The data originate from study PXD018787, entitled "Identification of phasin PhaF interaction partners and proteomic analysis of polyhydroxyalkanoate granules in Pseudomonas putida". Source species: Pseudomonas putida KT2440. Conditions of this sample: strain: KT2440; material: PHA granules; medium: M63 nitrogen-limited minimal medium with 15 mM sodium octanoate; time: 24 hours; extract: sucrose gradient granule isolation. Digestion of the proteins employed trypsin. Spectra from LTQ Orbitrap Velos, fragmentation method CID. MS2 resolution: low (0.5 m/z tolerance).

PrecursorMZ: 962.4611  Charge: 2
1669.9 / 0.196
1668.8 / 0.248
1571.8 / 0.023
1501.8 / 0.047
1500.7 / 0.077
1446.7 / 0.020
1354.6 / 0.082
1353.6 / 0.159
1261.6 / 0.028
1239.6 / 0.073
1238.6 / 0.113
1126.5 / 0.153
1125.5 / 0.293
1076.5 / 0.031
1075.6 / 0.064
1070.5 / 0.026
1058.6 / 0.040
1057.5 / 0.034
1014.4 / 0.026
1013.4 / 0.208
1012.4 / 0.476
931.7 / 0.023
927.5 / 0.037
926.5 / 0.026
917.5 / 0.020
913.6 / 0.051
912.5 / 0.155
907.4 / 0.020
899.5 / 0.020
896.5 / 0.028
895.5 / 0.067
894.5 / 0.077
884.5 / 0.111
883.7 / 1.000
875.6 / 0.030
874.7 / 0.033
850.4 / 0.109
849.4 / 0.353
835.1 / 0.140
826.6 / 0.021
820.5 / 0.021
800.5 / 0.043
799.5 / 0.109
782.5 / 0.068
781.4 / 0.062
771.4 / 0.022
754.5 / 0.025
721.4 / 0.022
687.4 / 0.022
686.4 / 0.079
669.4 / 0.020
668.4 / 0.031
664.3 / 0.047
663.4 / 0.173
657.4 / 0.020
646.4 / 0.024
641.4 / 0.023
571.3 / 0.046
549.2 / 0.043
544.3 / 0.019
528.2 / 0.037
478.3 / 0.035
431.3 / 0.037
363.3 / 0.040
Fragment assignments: y3 (363.3), y4 (478.3), y5 (549.2), b5 (571.3), y6 (663.4), y6 13C (664.3), b6 (686.4), b6 13C (687.4), a7 (771.4), b7-H2O (781.4), b7 (799.5), b7 13C (800.5), y14++ (835.1), y7 (849.4), y7 13C (850.4), y15++ (883.7), b8-H2O (894.5), b8 (912.5), b8 13C (913.6), y8 (1012.4), y8 13C (1013.4), b9-H2O (1057.5), b9-NH3 (1058.6), b9 (1075.6), b9 13C (1076.5), y9 (1125.5), y9 13C (1126.5), y10 (1238.6), y10 13C (1239.6), b10 (1261.6), y11 (1353.6), y11 13C (1354.6), b12 (1446.7), y12 (1500.7), y12 13C (1501.8), y13 (1571.8), y14 (1668.8), y14 13C (1669.9)
Matches: {"(+57.02)-TPPAFDILYWNADSTR": "75%"}
Neutral mass: 1922.908 Da